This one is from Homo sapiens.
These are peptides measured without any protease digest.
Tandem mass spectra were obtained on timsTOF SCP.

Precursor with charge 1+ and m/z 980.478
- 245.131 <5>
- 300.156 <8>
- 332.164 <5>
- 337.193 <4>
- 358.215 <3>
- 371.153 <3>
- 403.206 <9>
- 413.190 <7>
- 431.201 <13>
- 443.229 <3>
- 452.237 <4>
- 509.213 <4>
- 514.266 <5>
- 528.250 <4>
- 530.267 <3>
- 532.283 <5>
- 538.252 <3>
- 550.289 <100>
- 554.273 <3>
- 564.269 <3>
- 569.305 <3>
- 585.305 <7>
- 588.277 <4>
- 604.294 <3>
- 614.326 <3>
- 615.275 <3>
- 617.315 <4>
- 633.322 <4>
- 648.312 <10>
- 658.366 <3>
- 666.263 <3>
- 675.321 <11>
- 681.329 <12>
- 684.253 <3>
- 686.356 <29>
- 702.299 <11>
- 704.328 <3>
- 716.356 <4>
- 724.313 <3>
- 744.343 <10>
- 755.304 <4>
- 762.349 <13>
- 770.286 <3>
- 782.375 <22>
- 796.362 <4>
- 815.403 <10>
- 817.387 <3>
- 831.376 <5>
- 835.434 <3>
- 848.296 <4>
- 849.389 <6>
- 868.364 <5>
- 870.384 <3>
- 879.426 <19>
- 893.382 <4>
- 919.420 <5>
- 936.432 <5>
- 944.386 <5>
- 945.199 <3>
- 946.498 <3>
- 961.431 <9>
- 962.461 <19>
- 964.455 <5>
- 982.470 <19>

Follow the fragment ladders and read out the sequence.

In neutral form, the 1+ precursor at m/z 980.478 has a mass of 979.471 Da.

y series, read from the C-terminus, beginning at water plus a proton (19.018):
y 550.289: +531.271 = a gap, left open
y 681.329: +131.040 = M
y 782.375: +101.046 = T
y 879.426: +97.051 = P
Whole peptide (MH+) minus the last y ion: 101.05 = T

b series | from N-terminus | start H+ (1.007):
b 300.156: +299.149 = tentatively L/I + W, order unknown
b 431.201: +131.045 = M
b 528.250: +97.049 = P
b 675.321: +147.071 = F
b 762.349: +87.028 = S
b 849.389: +87.040 = S
Taking water and the last b ion from MH+ leaves 113.08 = L/I

Peptide: TPTMPFSSL | calculated mass: 979.468 Da. These steps cannot tell L from I.

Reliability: firm
Marked peaks: 550.289: y5; 681.329: y6; 782.375: y7; 879.426: y8; 300.156: b3; 431.201: b4; 528.250: b5; 675.321: b6; 762.349: b7; 849.389: b8; 532.283: y5-H2O; 413.190: b4-H2O; 744.343: b7-H2O; 831.376: b8-H2O; 403.206: a4; 962.461: p-H2O; 245.131: internal PF; 332.164: internal PFS